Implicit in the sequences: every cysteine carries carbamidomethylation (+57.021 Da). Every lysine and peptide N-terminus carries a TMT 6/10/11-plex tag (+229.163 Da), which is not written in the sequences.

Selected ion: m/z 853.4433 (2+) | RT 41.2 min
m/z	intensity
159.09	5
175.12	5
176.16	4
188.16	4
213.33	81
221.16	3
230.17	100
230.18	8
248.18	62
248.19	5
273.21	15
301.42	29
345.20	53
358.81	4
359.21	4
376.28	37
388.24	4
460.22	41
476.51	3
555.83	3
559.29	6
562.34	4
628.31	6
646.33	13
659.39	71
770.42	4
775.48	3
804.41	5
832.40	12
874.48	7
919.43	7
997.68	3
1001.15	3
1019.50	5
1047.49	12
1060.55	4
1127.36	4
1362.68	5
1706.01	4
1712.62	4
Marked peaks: 376.28 = y1, 562.34 = y3, 659.39 = y4, 874.48 = y6, 1060.55 = y7, 345.20 = b1, 460.22 = b2, 559.29 = b3, 646.33 = b4, 832.40 = b5, 919.43 = b6, 1047.49 = b7, 770.42 = y5-NH3, 628.31 = b4-H2O, 804.41 = a5, 1019.50 = a7, 159.09 = Imm-W, 230.17 = whole tag
Matches: {"N(+0.98)DVSWSQPGEK": 0.99}
PTMs: deamidation on N1 | Elemental formula: C69[13C]8H118N16[15N]2O25 | Theoretical neutral mass: 1704.8725 Da | Precursor mass error: -0.2 ppm | Share of listed intensity explained: 60% | Bonds covered: 9 of 10 | Source protein: Phosphatidylinositol-binding clathrin assembly protein (Picalm, Q7M6Y3) | Protein positions: 560-570 | Precursor neutral mass: 1704.872 Da

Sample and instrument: The biological material was derived from Mus musculus. Sample details: run type: fraction series; material: hippocampus; time: 12 months of age; extract: RIPA-insoluble fraction (8 M urea, 2% SDS); tmt mix: wild type and N40K transgenic; fraction: 28. enzyme=trypsin. These are HCD spectra acquired on Q Exactive HF.